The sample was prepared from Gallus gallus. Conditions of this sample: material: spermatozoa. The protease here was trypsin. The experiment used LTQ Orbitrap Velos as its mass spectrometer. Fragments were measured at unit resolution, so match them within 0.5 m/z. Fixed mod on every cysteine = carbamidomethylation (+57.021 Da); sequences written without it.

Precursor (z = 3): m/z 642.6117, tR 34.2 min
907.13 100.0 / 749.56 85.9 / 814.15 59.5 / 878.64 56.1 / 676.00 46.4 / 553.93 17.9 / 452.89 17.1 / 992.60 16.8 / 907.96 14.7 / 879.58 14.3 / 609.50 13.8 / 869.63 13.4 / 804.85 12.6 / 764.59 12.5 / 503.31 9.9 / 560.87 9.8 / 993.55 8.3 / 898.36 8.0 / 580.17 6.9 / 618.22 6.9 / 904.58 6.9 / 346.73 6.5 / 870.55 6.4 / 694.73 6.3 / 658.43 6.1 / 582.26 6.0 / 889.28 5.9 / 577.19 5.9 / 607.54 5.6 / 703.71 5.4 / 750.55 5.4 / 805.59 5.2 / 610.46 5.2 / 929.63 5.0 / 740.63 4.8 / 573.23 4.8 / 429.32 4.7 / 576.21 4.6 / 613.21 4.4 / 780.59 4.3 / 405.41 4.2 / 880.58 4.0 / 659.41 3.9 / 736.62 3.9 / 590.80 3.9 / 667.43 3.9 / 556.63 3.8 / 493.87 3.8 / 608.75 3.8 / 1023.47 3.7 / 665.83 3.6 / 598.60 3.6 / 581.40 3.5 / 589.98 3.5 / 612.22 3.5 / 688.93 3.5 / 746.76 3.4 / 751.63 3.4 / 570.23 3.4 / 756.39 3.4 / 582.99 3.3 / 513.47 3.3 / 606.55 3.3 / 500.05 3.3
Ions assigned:
| m/z | ion |
|---|---|
| 429.32 | b_4 |
| 503.31 | y_8++ |
| 553.93 | y_9++ |
| 576.21 | b_5 |
| 577.19 | y_4 |
| 676.00 | y_11++ |
| 749.56 | y_12++ |
| 804.85 | y_13-H2O++ |
| 814.15 | y_13++ |
| 869.63 | y_14-H2O++ |
| 878.64 | y_14++ |
| 898.36 | y_15-NH3++ or y_15-H2O++ |
| 907.13 | y_15++ |
Hits: {"LGEEFDETTPDDRNCK": "firm"}
Chemical formula: C78H120N22O33S; Monoisotopic mass: 1924.8109 Da; Share of listed intensity explained: 58%; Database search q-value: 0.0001; From protein: Fatty acid-binding protein, brain (FABP7, Q05423); Location: 67-82; Protein's organism: Gallus gallus; Precursor neutral mass: 1924.813 Da; Residues the ladder does not order: D6-E7, T9-D12, R13-K16